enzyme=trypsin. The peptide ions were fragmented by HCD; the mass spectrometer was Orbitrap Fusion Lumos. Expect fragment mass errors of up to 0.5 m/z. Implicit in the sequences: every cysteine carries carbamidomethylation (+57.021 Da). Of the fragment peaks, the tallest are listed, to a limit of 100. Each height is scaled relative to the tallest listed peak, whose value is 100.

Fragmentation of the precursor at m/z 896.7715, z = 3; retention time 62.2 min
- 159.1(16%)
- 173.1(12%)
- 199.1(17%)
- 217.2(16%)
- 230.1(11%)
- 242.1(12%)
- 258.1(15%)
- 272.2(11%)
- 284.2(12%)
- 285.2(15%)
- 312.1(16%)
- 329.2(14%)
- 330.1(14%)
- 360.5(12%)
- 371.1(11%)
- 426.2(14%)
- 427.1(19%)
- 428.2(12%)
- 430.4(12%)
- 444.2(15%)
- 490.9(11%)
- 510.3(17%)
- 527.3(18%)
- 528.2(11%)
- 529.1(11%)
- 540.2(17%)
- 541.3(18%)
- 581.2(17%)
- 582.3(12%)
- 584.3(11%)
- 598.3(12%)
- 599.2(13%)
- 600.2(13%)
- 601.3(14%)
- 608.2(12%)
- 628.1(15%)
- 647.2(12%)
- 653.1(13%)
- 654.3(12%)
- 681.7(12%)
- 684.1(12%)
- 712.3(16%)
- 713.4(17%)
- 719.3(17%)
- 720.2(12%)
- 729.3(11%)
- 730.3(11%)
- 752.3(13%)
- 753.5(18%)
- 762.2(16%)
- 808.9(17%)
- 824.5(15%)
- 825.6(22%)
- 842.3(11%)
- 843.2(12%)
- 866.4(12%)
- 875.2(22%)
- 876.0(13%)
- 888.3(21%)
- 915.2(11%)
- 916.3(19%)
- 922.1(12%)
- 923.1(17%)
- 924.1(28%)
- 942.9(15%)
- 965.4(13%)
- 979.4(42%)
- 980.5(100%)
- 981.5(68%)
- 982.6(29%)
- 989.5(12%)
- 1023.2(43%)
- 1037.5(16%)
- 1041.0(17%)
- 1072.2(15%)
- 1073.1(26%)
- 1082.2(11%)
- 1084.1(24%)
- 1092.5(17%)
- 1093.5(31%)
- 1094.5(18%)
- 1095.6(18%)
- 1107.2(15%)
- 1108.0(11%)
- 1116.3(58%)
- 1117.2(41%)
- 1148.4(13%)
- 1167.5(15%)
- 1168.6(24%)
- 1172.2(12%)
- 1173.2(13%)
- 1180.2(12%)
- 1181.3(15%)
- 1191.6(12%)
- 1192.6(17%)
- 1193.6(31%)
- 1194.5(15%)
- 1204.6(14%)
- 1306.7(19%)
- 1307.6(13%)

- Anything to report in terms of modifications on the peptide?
  Yes, record oxidation on M20.

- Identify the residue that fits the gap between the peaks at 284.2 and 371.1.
  The two peaks differ by 86.9; this matches serine (S), residue mass 87.0.

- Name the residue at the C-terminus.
  Lysine [K].

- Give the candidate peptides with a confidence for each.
  #1 ESLQSVDVLREEVSEILDEM[Oxidation]SHK (99%)

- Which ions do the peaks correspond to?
  217.2  b2+
284.2  y2+
371.1  y3+
527.3  b5-H2O+
647.2  y5+
762.2  y6+
916.3  y15++
965.4  y16++
1023.2  y17++
1116.3  y19++
1180.2  y20++
1204.6  y10+

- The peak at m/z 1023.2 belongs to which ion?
  m/z 1023.2 is identified as y17++, representing the last 17 residues (DVLREEVSEILDEMSHK), charge 2+.

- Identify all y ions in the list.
  y2, y3, y5, y6, y10, y15, y16, y17, y19 and y20.